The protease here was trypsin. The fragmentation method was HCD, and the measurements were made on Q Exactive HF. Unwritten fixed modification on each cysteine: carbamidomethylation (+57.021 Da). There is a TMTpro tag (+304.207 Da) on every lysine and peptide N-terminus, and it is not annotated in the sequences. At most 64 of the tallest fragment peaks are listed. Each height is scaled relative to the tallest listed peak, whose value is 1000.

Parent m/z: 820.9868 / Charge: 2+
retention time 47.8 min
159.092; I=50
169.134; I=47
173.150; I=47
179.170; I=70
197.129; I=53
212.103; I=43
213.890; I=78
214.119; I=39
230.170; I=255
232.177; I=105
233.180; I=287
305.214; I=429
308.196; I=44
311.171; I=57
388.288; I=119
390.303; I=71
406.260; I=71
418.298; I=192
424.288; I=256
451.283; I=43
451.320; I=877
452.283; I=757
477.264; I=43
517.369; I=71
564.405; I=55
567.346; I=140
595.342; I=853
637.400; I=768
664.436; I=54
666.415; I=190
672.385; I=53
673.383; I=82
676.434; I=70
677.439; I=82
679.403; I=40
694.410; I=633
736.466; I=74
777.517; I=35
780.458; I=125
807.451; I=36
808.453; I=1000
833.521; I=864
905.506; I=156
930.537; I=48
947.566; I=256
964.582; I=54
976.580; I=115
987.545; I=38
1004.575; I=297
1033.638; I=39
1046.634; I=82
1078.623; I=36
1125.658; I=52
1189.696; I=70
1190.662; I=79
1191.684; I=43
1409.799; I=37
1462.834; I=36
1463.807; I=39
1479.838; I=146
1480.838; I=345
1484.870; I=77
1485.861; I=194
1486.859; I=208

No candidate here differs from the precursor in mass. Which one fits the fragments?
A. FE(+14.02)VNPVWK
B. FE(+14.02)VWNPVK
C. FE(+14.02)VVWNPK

Select A (FE(+14.02)VNPVWK). In terms of matched b and y ions, the counts are 14 for A, 8 for B and 8 for C.

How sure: strong, 90%
Fragment annotation: 808.453 [b4] | 451.320 [y1] | 833.521 [y4] | 595.342 [b2] | 637.400 [y2] | 452.283 [b1] | 694.410 [b3] | 305.214 [intact tag] | 1004.575 [b6] | 424.288 [a1] | 947.566 [y5] | 666.415 [a3] | 905.506 [b5] | 567.346 [a2] | 780.458 [a4] | 976.580 [a6] | 1046.634 [y6] | 1190.662 [b7] | 736.466 [y3] | 1189.696 [y7] | 311.171 [internal-VNP] | 197.129 [internal-PV] | 159.092 [imm(W)] | 930.537 [y5-NH3] | 169.134 [internal-PV-CO] | 212.103 [internal-NP] | 214.119 [internal-VN] | 987.545 [b6-NH3]